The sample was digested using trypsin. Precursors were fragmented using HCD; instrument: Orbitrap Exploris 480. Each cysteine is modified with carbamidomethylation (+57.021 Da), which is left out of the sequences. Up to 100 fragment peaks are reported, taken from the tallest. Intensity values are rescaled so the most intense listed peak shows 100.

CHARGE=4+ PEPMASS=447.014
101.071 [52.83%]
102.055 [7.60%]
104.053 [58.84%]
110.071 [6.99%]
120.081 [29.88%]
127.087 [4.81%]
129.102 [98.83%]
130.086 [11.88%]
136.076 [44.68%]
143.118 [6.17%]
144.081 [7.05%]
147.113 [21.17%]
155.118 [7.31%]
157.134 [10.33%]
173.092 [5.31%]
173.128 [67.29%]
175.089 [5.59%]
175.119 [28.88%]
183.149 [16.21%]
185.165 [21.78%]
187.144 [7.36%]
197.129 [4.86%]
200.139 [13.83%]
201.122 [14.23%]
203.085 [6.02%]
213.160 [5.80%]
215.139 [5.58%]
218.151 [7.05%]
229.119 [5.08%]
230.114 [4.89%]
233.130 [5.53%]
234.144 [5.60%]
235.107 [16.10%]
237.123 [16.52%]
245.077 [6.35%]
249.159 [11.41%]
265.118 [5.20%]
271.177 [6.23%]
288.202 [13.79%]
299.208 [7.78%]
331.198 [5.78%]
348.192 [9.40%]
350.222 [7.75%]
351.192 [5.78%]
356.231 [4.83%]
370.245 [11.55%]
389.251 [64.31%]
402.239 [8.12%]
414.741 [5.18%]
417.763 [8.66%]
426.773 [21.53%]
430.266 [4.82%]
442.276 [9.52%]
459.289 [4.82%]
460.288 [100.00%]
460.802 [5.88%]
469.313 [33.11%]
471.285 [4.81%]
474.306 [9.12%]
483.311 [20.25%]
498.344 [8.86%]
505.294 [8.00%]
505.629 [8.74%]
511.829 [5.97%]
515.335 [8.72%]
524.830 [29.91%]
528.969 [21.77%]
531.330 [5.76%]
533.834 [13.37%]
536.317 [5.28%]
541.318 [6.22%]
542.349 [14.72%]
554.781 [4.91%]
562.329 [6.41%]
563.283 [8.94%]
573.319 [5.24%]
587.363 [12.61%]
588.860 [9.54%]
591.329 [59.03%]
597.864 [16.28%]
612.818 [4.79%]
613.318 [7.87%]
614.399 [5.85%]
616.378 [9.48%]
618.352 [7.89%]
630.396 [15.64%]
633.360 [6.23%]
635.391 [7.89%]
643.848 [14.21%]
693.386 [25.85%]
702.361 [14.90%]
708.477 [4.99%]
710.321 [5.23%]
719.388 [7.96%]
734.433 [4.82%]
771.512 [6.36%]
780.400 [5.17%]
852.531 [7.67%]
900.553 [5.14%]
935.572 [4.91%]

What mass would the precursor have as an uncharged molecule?
The m/z less the proton mass (1.00728), all multiplied by 4, is 1784.027 Da.

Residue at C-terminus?
The residue is arginine (R).

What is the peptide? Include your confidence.
KGLAKPIGSITQMATIR (very likely)

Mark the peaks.
y1 (175.119), y2 (288.202), y3 (389.251), y4 (460.288), y5 (591.329), y6 (719.388), b3 (299.208), b4 (370.245), b5 (498.344), b7 (708.477), b9 (852.531), b9++ (426.773), b10++ (483.311), b11++ (533.834), b12++ (597.864), y2-NH3 (271.177), y4-H2O (442.276), y5-H2O (573.319), y6-NH3 (702.361), y6-H2O++ (351.192), b9-H2O++ (417.763), b10-H2O++ (474.306), b11-H2O++ (524.830), b12-H2O++ (588.860), Q immonium (101.071), M immonium (104.053)

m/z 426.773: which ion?
m/z 426.773 is identified as b9++, representing the first 9 residues (KGLAKPIGS), charge 2+.

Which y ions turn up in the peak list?
y1, y2, y3, y4, y5 and y6.

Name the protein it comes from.
Inositol-3-phosphate synthase (HMPREF2531_00913, A0A139LSI7, Bacteroides intestinalis), residues 38 to 54; the same sequence is also encoded elsewhere (other genes: 5).

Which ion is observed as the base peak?
That peak, m/z 460.288, is y4: the last 4 residues (ATIR), charge 1+.